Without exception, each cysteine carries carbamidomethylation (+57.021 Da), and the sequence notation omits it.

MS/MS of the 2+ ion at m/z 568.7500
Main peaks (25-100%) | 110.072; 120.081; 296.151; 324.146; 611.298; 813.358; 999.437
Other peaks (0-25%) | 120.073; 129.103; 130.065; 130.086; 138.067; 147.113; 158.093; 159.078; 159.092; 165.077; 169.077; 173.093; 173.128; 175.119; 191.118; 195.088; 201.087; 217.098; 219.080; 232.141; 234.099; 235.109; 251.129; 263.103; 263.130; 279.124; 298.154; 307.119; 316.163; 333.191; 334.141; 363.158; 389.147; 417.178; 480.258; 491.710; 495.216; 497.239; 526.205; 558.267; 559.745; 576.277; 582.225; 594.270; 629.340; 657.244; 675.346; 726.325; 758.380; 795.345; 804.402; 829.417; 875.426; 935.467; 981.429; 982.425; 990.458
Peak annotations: 110.072 -> immonium H, 120.081 -> immonium F, 158.093 -> y1-NH3, 159.078 -> internal TG, 159.092 -> immonium W, 175.119 -> y1, 232.141 -> y2, 296.151 -> a2, 316.163 -> y3-NH3, 324.146 -> b2, 333.191 -> y3, 389.147 -> internal WSD, 480.258 -> y4, 491.710 -> y8-NH3 2+, 526.205 -> b4, 559.745 -> p-H2O 2+, 594.270 -> y5-NH3, 611.298 -> y5, 657.244 -> b5, 726.325 -> y6, 795.345 -> y7-H2O, 813.358 -> y7, 981.429 -> y8-H2O, 982.425 -> y8-H2O iso1, 999.437 -> y8
Putative peptide: HWSDMFTGR
Match confidence: confident, 99%
Elemental formula: C50H69N15O14S
Monoisotopic mass: 1135.4869 Da
Precursor mass error: -1.3 ppm
Matched intensity: 76%
Backbone bonds with an ion: 8 of 8
Source protein: Ran GTPase-activating protein 1 (RANGAP1, P46060)
Species: Homo sapiens
Measured neutral mass: 1135.485 Da

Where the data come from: The material is from Homo sapiens. Fragmentation type: HCD.